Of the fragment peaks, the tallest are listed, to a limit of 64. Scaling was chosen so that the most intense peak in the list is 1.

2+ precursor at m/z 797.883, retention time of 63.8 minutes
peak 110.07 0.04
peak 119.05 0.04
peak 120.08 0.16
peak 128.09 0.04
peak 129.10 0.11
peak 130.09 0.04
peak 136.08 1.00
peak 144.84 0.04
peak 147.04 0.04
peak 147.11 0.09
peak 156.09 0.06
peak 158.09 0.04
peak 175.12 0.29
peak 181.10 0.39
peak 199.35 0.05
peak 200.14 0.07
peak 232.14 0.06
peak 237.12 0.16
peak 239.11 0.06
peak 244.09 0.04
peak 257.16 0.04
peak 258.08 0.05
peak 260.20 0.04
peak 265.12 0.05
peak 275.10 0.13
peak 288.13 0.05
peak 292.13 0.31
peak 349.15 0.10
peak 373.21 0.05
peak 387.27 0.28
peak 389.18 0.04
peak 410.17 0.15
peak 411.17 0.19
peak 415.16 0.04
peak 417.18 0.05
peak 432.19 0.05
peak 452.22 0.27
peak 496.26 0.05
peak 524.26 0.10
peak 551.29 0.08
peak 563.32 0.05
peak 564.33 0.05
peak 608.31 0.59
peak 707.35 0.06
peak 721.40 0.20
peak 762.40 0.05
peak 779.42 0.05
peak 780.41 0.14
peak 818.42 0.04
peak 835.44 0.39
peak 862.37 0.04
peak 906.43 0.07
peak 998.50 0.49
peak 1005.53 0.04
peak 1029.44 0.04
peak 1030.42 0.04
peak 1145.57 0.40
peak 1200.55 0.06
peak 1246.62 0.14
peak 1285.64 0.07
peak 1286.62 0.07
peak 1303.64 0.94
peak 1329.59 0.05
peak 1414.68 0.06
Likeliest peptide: YQGTFYNIGVGYGR
Confidence: secure
Other possibilities: -
Modifications: none | Molecular formula: C74H103N19O21 | Bond coverage: 11 of 13 | Protein: OmpA-like domain-containing protein (PBR_0492, D8DSZ8) | Position in protein: 95-108 | Taxon: Segatella baroniae | Observed mass: 1593.751 Da | Order taken from the database: Y1-Q2, G11-Y12
Peak annotations: immonium F (120.08) | immonium Y (136.08) | y1-NH3 (158.09) | y1 (175.12) | y2 (232.14) | b2-NH3 (275.10) | b2 (292.13) | b3 (349.15) | b4-H2O (432.19) | y4 (452.22) | y5 (551.29) | y6 (608.31) | y13-H2O++ (707.35) | y7 (721.40) | y8-NH3 (818.42) | y8 (835.44) | y9 (998.50) | y10 (1145.57) | y11 (1246.62) | y12-H2O (1285.64) | y12-NH3 (1286.62) | y12 (1303.64) | y13-NH3 (1414.68)

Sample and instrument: Sample source (organism): Segatella baroniae B14. Sample conditions: strain: B14; material: cells; medium: M2-B. enzyme=trypsin. Which instrument and fragmentation? Q Exactive HF and HCD.